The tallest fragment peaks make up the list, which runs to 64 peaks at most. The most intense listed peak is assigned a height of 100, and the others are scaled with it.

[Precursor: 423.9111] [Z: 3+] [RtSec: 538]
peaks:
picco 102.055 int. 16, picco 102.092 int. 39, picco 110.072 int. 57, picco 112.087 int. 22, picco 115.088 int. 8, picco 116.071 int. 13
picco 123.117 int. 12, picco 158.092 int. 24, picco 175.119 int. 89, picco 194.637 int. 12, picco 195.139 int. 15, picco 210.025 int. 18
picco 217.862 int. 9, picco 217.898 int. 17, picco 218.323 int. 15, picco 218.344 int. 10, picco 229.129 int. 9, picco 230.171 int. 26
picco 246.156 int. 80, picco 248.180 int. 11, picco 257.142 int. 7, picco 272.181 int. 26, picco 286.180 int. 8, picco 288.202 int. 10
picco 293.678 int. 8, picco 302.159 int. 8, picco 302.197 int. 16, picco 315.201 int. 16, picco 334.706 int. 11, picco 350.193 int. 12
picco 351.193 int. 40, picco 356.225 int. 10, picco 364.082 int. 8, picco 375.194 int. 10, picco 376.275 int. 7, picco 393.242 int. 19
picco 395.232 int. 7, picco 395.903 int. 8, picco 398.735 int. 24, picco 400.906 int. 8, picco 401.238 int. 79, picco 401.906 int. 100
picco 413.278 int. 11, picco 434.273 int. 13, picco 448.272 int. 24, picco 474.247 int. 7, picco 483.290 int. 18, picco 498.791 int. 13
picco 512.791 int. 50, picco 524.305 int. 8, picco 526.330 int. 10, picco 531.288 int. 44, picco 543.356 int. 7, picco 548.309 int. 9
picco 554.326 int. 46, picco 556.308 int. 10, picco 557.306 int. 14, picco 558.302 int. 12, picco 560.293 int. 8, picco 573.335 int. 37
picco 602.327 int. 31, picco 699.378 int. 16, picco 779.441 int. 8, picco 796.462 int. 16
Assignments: 175.119 is y1; 246.156 is y2; 375.194 is y3; 531.288 is y5; 602.327 is y6; 699.378 is y7; 350.193 is y7++; 286.180 is b4++; 334.706 is b5++; 796.462 is b7; 398.735 is b7++; 448.272 is b8++; 512.791 is b9++; 548.309 is b10++; 158.092 is y1-NH3; 229.129 is y2-NH3; 257.142 is y5-H2O++; 483.290 is b3-NH3; 554.326 is b4-NH3; 779.441 is b7-NH3; 102.055 is imm(E); 112.087 is imm(R-NH3); 230.171 is tag ion
Candidates: {"[TMT6plex]-RGGAPAGVEAR": "90%"}
Mods: a TMT 6/10/11-plex tag on the N-terminus | Precursor error: -2.9 ppm | Explained intensity: 44% | Bonds covered: 7 of 10 | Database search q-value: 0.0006 | Organism: Rattus norvegicus | Cleavage: one end was not made by the enzyme | Stretches of unproven order: R1-A4

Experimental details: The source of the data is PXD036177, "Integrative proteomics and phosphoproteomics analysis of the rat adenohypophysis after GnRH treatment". Material from Rattus norvegicus was analysed. Sample conditions: material: adenohypophysis; multiplexed conditions: negative control and GnRH (gonadorelin) treated. The enzyme used for digestion was trypsin. MS/MS on Q Exactive HF, fragmentation by HCD.